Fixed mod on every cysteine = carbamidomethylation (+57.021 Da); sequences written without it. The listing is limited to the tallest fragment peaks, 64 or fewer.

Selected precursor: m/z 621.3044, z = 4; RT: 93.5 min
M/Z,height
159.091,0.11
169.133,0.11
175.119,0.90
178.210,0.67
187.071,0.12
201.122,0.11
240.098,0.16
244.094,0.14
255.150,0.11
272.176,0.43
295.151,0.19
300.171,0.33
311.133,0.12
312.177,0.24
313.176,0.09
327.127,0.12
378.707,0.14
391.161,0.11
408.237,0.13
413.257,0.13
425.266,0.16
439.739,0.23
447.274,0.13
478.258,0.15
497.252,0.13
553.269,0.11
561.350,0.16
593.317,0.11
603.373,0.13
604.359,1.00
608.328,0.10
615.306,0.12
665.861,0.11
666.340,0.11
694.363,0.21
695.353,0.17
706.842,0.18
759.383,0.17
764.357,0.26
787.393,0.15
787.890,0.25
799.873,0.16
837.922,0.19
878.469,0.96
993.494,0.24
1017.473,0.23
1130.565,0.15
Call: WLLSQQQADGSFQDPCPVIHR, probability 99%
PTMs: only the fixed ones
Elemental formula: C109H164N32O33S
Monoisotopic mass: 2481.1859 Da
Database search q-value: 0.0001
Residues the ladder does not order: W1-L2, S4-Q7, G10-Q13, P15-V18
Interpreted peaks: 175.119: y(1); 312.177: y(2); 425.266: y(3); 878.469: y(7); 439.739: y(7)^2; 993.494: y(8); 497.252: y(8)^2; 706.842: y(12)^2; 764.357: y(13)^2; 799.873: y(14)^2; 300.171: b(2); 413.257: b(3); 295.151: y(2)-17; 408.237: y(3)-17; 604.359: y(5)-17; 272.176: a(2); 187.071: AD internal; 201.122: LS internal; 244.094: QD internal; 391.161: FQD internal; 447.274: PVIH internal; 159.091: immonium W

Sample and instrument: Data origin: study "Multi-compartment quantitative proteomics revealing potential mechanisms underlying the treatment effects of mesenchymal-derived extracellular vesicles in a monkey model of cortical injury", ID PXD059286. Origin (species): Macaca mulatta. Sample details: material: depleted plasma; health: cortical injury of primary motor cortex; time: 14 days after injury (before second infusion). Proteolysis: trypsin. Spectra were acquired by HCD fragmentation; the instrument was Orbitrap Fusion Lumos.